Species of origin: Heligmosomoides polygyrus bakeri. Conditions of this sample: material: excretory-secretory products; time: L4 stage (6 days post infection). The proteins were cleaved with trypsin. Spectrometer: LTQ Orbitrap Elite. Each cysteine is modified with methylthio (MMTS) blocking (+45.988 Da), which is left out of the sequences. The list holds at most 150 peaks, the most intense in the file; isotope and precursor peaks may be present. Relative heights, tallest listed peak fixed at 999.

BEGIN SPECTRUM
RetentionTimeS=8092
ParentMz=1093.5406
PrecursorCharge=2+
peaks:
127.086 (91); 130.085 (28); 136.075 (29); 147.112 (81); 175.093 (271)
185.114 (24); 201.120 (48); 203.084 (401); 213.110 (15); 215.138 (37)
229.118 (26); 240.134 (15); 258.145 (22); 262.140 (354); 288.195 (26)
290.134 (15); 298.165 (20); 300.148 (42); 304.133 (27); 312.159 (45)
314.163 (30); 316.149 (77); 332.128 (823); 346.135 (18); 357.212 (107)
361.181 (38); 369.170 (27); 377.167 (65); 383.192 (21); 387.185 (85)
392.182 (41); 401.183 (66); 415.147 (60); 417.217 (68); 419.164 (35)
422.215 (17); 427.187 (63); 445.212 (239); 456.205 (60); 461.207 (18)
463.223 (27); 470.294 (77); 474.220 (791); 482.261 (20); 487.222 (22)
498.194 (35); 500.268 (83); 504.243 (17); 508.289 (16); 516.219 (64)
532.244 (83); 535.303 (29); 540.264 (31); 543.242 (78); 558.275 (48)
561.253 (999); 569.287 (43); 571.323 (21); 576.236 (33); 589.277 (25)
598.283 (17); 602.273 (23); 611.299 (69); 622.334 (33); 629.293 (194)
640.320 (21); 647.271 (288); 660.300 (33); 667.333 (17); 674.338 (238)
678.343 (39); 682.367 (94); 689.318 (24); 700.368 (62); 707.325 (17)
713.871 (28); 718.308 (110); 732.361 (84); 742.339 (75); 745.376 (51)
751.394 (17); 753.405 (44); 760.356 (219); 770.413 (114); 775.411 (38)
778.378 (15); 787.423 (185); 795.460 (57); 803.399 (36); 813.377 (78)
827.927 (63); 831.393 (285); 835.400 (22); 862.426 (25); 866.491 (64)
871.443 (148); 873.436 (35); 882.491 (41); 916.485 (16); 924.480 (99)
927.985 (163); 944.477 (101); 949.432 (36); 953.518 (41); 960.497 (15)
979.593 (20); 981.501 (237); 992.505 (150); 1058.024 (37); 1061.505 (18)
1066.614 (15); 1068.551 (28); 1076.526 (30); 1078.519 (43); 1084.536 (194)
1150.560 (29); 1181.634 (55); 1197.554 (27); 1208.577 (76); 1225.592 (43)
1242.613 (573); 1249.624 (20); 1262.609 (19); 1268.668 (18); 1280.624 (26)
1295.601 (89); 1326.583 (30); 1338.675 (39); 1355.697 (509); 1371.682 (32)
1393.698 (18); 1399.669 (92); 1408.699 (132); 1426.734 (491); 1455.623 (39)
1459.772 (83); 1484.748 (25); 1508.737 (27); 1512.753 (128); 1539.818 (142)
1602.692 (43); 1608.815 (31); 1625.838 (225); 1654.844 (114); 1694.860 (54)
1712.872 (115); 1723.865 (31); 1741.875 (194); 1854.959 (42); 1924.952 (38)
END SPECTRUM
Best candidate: AMELSDLALFNGHLISPDDK
Conf.: firm, 99%
Next best: none
Calculated mass: 2185.0725 Da
Error: -2.7 ppm
Explained intensity: 75%
Bonds covered: 18 of 19
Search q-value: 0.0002
From protein: Apyrase-3 (apy-3, G4WZX9)
Protein positions: 102-121
Protein's organism: Heligmosomoides polygyrus
Order not fixed by the main ion series: F10-N11
What each peak is:
147.112,y1
262.140,y2
377.167,y3
474.220,y4
561.253,y5
674.338,y6
787.423,y7
924.480,y8
981.501,y9
1242.613,y11
1355.697,y12
1426.734,y13
713.871,y13++
1539.818,y14
770.413,y14++
1654.844,y15
827.927,y15++
1741.875,y16
871.443,y16++
1854.959,y17
927.985,y17++
992.505,y18++
1058.024,y19++
203.084,b2
332.128,b3
445.212,b4
532.244,b5
647.271,b6
760.356,b7
831.393,b8
944.477,b9
1262.609,b12
1399.669,b13
1512.753,b14
1625.838,b15
1712.872,b16
1924.952,b18
130.085,y1-NH3
456.205,y4-H2O
543.242,y5-H2O
1078.519,y10-NH3
1225.592,y11-NH3
1338.675,y12-NH3
1723.865,y16-H2O
742.339,b7-H2O
813.377,b8-H2O
1608.815,b15-NH3
1694.860,b16-H2O
175.093,a2
304.133,a3
417.217,a4
732.361,a7
803.399,a8
916.485,a9
1371.682,a13
1084.536,parent-H2O++
229.118,int. DL
316.149,int. LSD
387.185,int. SDLA
415.147,int. SPDD
422.215,int. NGHL
461.207,int. MELS